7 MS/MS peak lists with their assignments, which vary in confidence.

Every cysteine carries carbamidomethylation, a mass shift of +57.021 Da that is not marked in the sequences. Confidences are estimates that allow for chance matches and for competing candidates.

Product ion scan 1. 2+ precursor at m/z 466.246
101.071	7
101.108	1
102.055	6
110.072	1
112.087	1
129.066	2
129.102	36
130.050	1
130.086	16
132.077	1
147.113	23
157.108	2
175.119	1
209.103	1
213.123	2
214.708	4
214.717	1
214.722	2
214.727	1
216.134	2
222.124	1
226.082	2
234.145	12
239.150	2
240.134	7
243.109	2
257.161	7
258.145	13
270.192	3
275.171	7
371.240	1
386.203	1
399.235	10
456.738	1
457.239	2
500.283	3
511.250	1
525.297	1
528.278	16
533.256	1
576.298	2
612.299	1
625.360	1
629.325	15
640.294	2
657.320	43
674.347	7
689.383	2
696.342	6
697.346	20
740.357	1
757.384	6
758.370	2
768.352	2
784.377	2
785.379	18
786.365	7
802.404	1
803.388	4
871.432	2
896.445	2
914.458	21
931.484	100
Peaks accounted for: 101.071: imm. Q, 101.108: imm. K, 102.055: imm. E, 112.087: imm. R-NH3, 129.102: y1-H2O, 130.086: y1-NH3, 147.113: y1, 257.161: y2-H2O, 258.145: y2-NH3, 270.192: b2, 275.171: y2, 371.240: a3, 386.203: y3-H2O, 399.235: b3, 457.239: prec-H2O++, 500.283: a4, 511.250: b4-NH3, 528.278: b4, 533.256: y4, 629.325: a5, 640.294: b5-NH3, 657.320: b5, 757.384: a6, 768.352: b6-NH3, 785.379: b6, 931.484: prec
Best candidate: RIEEEQK, 0.85; alternatively RLEEEQK, 0.15
Matched intensity: 72% | Backbone bonds with an ion: 5 of 6

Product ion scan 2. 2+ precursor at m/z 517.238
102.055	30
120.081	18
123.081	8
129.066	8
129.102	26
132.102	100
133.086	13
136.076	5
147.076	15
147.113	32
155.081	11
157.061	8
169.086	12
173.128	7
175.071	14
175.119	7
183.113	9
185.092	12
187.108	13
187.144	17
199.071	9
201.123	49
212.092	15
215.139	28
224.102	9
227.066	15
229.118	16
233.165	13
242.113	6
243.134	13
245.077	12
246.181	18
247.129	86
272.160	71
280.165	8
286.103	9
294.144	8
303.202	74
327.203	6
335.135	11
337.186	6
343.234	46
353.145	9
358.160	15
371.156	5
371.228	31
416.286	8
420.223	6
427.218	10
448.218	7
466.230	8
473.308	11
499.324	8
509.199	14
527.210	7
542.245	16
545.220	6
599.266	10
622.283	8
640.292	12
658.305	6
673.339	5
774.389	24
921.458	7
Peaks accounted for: 102.055: imm. E, 132.102: y1, 147.076: a2, 157.061: b2-H2O, 175.071: b2, 224.102: int(GPS-H2O), 229.118: y2-H2O, 242.113: int(GPS), 247.129: y2, 286.103: b3-H2O, 358.160: y3-H2O, 371.156: int(SEGP), 427.218: int(PSLE), 527.210: b6-H2O, 542.245: int(PSLED), 545.220: b6, 640.292: b7-H2O, 658.305: b7, 673.339: y6
Best candidate: SSEGPSLEDL, 0.99
Matched intensity: 33% | Backbone bonds with an ion: 6 of 9 | Protein's organism: Homo sapiens

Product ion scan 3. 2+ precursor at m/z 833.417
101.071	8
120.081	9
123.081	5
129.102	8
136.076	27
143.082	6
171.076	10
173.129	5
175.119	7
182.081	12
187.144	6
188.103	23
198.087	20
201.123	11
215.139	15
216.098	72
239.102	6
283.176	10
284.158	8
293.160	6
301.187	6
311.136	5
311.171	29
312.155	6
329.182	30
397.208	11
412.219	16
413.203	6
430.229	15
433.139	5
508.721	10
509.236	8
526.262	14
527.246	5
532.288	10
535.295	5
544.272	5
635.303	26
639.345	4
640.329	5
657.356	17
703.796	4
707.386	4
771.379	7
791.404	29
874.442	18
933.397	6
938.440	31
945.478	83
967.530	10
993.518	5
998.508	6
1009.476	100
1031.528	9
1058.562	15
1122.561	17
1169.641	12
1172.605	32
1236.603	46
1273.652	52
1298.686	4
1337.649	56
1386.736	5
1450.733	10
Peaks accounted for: 101.071: a2, 173.129: int(SL-CO), 175.119: y1, 188.103: a3, 198.087: b3-H2O, 201.123: int(SL), 216.098: b3, 301.187: a4, 311.171: b4-H2O, 329.182: b4, 526.262: b6-H2O, 527.246: b6-NH3, 544.272: b6, 639.345: b7-H2O, 640.329: b7-NH3, 657.356: b7, 791.404: y8, 1009.476: y10, 1122.561: y11, 1337.649: y13, 1450.733: y14
Best candidate: AGSLQSLSMSAGNSSLR, 0.75

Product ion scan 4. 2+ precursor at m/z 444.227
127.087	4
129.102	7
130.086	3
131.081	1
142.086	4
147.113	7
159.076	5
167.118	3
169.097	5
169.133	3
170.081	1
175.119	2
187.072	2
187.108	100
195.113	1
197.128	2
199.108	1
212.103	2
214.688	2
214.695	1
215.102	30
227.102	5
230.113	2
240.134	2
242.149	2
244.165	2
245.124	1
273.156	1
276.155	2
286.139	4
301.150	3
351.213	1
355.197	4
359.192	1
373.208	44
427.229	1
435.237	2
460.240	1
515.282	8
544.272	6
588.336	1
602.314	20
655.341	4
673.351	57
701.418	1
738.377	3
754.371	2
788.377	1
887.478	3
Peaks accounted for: 129.102: y1-H2O, 130.086: y1-NH3, 131.081: int(AS-CO), 147.113: y1, 159.076: int(AS), 169.097: int(AP), 187.108: a2, 199.108: int(PE-CO), 212.103: int(ASA-H2O), 215.102: b2, 227.102: int(PE), 230.113: int(ASA), 240.134: int(AAP), 276.155: y2, 286.139: b3, 301.150: int(ASAA), 355.197: y3-H2O, 373.208: y3, 515.282: y5, 602.314: y6, 655.341: y7-H2O, 673.351: y7
Best candidate: DVASAAPEK, 0.99
Matched intensity: 85% | Backbone bonds with an ion: 6 of 8 | Protein's organism: Homo sapiens

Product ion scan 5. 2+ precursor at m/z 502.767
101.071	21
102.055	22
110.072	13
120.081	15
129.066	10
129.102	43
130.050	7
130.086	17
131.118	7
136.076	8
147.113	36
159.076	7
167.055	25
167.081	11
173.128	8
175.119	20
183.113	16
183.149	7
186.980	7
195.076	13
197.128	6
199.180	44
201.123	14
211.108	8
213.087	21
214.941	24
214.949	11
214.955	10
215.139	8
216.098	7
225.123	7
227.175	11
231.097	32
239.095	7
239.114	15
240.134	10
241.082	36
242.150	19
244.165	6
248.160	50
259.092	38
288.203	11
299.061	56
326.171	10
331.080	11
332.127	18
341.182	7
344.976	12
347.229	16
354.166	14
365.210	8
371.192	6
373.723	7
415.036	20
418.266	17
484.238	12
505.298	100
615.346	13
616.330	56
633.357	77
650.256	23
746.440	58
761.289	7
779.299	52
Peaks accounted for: 101.071: imm. Q, 102.055: a1, 129.102: y1-H2O, 130.086: y1-NH3, 147.113: y1, 159.076: int(SA), 201.123: y4-NH3++, 216.098: int(QS), 231.097: a2, 241.082: b2-H2O, 242.150: int(IQ), 248.160: y2, 259.092: b2, 347.229: y3, 354.166: b3-H2O, 365.210: y7-NH3++, 371.192: int(EIQ), 373.723: y7++, 418.266: y4, 505.298: y5, 615.346: y6-H2O, 616.330: y6-NH3, 633.357: y6, 746.440: y7
Best candidate: EEIQSAVTK, 0.99
Matched intensity: 55% | Backbone bonds with an ion: 7 of 8 | Protein's organism: Homo sapiens

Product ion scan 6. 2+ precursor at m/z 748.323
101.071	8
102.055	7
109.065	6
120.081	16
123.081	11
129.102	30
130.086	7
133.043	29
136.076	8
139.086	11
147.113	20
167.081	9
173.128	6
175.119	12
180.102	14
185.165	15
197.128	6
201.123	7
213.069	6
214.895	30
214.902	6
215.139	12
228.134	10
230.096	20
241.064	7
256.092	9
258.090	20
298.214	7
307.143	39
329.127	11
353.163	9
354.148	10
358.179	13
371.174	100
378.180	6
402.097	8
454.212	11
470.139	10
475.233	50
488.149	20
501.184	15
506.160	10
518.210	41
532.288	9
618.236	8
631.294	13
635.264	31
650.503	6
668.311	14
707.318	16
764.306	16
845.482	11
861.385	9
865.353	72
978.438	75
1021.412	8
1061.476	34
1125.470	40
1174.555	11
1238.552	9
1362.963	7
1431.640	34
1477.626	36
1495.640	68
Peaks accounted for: 102.055: imm. E, 129.102: y1-H2O, 130.086: y1-NH3, 133.043: a1, 147.113: y1, 197.128: int(LT-H2O), 215.139: int(LT), 230.096: a2, 258.090: b2, 307.143: y2, 329.127: int(CPA), 353.163: b3-H2O, 358.179: int(PLM[Oxidation]), 371.174: b3, 378.180: y3, 454.212: b4-CH4SO, 475.233: y4, 518.210: b4, 618.236: y5-NH3, 631.294: b5, 635.264: y5, 668.311: y11++, 764.306: y6, 861.385: b7, 865.353: y7, 978.438: y8, 1021.412: b8, 1061.476: y9-CH4SO, 1125.470: y9, 1174.555: y10-CH4SO, 1238.552: y10, 1495.640: prec
Best candidate: CPLM[Oxidation]LTECPACK, 0.99
Matched intensity: 68% | Backbone bonds with an ion: 11 of 11 | Protein's organism: Homo sapiens

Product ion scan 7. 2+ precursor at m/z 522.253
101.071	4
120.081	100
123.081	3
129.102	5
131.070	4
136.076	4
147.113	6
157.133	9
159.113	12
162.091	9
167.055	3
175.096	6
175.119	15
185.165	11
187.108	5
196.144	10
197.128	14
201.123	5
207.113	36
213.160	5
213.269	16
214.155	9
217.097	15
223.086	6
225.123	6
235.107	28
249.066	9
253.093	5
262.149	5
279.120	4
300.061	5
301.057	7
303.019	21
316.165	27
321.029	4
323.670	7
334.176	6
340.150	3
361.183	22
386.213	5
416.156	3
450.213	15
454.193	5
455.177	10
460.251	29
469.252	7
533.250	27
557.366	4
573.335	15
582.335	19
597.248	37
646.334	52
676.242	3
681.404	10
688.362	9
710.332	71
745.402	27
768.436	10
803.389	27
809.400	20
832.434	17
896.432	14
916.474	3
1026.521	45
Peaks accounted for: 101.071: imm. Q, 120.081: imm. F, 159.113: int(SV-CO), 175.119: y1, 185.165: int(VL-CO), 187.108: int(SV), 207.113: a2, 213.160: int(VL), 217.097: b2-H2O, 235.107: b2, 316.165: b3-H2O, 334.176: b3, 386.213: y3-CH4SO, 450.213: y3, 533.250: y4-CH4SO, 597.248: y4, 646.334: y5-CH4SO, 710.332: y5, 745.402: y6-CH4SO, 809.400: y6, 832.434: y7-CH4SO, 896.432: y7
Best candidate: FSVLM[Oxidation]QM[Oxidation]R, 0.99
Matched intensity: 58% | Backbone bonds with an ion: 6 of 7 | Protein's organism: Homo sapiens

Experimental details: The sample was prepared from Homo sapiens. enzyme=trypsin. Mass spectrometer used: Q Exactive HF. The peak lists were processed by MaxQuant, which moves fragments of known charge to their 1+ m/z.